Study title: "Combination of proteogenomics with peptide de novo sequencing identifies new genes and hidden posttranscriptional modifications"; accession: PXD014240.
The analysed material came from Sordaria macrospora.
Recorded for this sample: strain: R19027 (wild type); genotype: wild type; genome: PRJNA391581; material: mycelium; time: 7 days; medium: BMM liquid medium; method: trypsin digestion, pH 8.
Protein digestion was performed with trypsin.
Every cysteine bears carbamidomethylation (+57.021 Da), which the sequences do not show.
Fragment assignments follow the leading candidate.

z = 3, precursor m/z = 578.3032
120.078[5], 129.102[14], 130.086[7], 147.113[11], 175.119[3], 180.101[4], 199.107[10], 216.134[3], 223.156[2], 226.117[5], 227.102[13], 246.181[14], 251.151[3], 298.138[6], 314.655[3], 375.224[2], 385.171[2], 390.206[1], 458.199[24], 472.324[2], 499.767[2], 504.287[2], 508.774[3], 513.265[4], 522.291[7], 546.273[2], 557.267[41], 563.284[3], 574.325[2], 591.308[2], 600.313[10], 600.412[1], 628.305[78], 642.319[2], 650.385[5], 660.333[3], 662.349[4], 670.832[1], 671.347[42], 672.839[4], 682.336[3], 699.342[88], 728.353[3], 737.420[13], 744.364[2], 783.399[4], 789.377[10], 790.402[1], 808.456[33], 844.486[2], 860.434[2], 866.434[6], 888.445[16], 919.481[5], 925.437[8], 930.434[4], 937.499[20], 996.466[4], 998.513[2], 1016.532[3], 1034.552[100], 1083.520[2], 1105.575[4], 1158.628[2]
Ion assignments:
y1 147.113
y2 246.181
y3 375.224
y4 522.291
y5 650.385
y6 737.420
y7 808.456
y8 937.499
y9 1034.552
b4 458.199
b5 557.267
b6 628.305
b6^2 314.655
b7 699.342
b9 925.437
b10 996.466
b14^2 744.364
y1-H2O 129.102
y1-NH3 130.086
y8-H2O 919.481
y9-H2O 1016.532
y9-H2O^2 508.774
b13-H2O^2 670.832
a6 600.313
a7 671.347
int(PE-CO) 199.107
int(SK) 216.134
int(PE) 227.102
int(APE) 298.138
int(PEAS) 385.171
int(PEASK) 513.265
int(PEASKF) 660.333
First choice: REGDVAAPEASKFEVK
Chance of being right: 0.99
Formula: C75H121N21O26
Calculated mass: 1731.8792 Da
Precursor error: +5.0 ppm
Intensity explained: 84%
Bond coverage: 12 of 15
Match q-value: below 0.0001
Species: Sordaria macrospora
Order not shown by the fragments: R1-D4